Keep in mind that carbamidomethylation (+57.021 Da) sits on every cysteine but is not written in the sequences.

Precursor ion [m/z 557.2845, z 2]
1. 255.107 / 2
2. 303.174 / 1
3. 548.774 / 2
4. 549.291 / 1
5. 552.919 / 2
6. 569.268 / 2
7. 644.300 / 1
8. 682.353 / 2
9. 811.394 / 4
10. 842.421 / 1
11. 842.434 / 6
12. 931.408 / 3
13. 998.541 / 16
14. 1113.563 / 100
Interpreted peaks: b2-17 at 255.107 | y2 at 303.174 | precursor-17^2 at 548.774 | b5 at 569.268 | b6 at 682.353 | b7 at 811.394 | y7 at 842.434 | y8 at 998.541 | precursor at 1113.563
Top hit: DRPAEIEQR - high
PTMs: none
Theoretical neutral mass: 1112.5574 Da
Precursor error: -2.7 ppm
Matched intensity: 94%
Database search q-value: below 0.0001
Organism: Caulobacter vibrioides
Precursor neutral mass: 1112.554 Da
Residues whose order the peaks leave open: P3-E5, Q8-R9

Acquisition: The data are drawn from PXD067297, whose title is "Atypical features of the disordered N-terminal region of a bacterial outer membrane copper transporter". Sample: Caulobacter vibrioides NA1000. Digestion of the proteins employed trypsin. The measurements were made on timsTOF Pro.